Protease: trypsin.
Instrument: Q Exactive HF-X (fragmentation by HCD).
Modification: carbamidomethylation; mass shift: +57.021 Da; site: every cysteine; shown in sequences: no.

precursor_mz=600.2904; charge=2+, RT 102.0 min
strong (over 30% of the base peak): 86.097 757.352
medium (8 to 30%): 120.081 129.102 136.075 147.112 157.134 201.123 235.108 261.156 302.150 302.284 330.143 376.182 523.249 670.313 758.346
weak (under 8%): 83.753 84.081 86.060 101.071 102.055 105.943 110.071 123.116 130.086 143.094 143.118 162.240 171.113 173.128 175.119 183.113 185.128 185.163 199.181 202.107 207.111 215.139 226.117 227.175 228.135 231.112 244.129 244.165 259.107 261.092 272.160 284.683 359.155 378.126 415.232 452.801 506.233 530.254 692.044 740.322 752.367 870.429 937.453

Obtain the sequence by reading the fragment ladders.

The uncharged mass of the precursor at m/z 600.2904 (2+) is 1198.566 Da.

Here is the y series, read from the C-terminus and starting from water plus a proton (19.018):
y1 147.112: +128.094 = K
y2 261.156: +114.044 = N
y3 376.182: +115.026 = D
y4 523.249: +147.067 = F
y5 670.313: +147.064 = F
y6 757.352: +87.039 = S
y7 870.429: +113.077 = L/I
Mass difference, last y ion to MH+: 329.14 = unidentified residues

b ladder, starting at 1.007 for a proton, read from the N-terminus:
b2 259.107: +258.100 = tentatively E + E
b3 330.143: +71.036 = A
b5 530.254: +200.111 = possibly L/I + S, or T + V

Combined: {258.100}ALSFFDNK. These steps give only the mass of each gap. Each L may be isoleucine.

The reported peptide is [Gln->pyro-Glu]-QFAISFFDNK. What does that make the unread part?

[Gln->pyro-Glu]-QF weighs 258.100, for the gap of 258.100.
Whole peptide: calculated 1198.566 Da, measured 1198.566.

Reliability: secure
What each peak is: 147.112 (y1), 261.156 (y2), 376.182 (y3), 523.249 (y4), 670.313 (y5), 757.352 (y6), 870.429 (y7), 259.107 (b2), 330.143 (b3), 530.254 (b5), 129.102 (y1-18), 130.086 (y1-17), 244.129 (y2-17), 359.155 (y3-17), 506.233 (y4-17), 740.322 (y6-17), 231.112 (a2), 302.150 (a3), 157.134 (AI-28 internal), 173.128 (IS-28 internal), 183.113 (IS-18 internal), 185.128 (AI internal), 201.123 (IS internal), 207.111 (SF-28 internal), 235.108 (SF internal), 272.160 (AIS internal), 84.081 (Imm-K-17), 86.097 (Imm-L/I), 101.071 (Imm-Q), 120.081 (Imm-F)